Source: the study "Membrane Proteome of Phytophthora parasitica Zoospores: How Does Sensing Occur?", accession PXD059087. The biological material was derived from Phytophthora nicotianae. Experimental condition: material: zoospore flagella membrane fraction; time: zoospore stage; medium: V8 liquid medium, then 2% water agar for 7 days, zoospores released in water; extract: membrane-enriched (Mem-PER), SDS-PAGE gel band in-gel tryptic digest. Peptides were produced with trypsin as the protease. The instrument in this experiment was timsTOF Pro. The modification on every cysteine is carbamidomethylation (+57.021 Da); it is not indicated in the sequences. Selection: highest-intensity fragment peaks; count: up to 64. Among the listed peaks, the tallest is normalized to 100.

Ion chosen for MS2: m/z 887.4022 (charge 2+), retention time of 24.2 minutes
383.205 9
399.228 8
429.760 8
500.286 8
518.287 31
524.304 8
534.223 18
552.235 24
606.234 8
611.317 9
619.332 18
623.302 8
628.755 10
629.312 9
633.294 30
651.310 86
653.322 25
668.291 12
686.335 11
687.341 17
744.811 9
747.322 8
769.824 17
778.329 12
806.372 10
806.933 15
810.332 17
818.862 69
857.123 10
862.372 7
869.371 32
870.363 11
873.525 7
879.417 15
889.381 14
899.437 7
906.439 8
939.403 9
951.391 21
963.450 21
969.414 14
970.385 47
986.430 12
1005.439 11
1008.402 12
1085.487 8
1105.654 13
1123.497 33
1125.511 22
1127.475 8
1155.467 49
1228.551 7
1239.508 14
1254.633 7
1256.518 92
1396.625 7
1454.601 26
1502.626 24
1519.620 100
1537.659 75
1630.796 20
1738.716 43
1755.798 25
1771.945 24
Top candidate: TYTDAVCGTGETPTTVT
Posterior probability: 0.99
Alternatives: none close
Modified residues: only the fixed ones; Chemical formula: C73H116N18O31S; Theoretical neutral mass: 1772.7775 Da; Precursor mass error: +7.0 ppm; Intensity explained: 42%; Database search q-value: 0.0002; Protein: Uncharacterized protein (AM587_10004340, A0A0W8CW84); Neutral mass: 1772.790 Da; Specificity: one end was not made by the enzyme; Residues the ladder does not order: T1-A5, G10-E11, P13-T14, T15-T17
Identified fragments: 399.23 [internal PTTV], 518.29 [y5], 534.22 [b5-H2O], 552.24 [b5], 619.33 [y6], 623.30 [a6], 633.29 [b6-H2O], 651.31 [b6], 906.44 [y9], 951.39 [b9-H2O], 963.45 [y10], 969.41 [b9], 1008.40 [b10-H2O], 1123.50 [y11], 1127.48 [a11], 1155.47 [b11], 1256.52 [b12], 1454.60 [b14], 1537.66 [b15-H2O]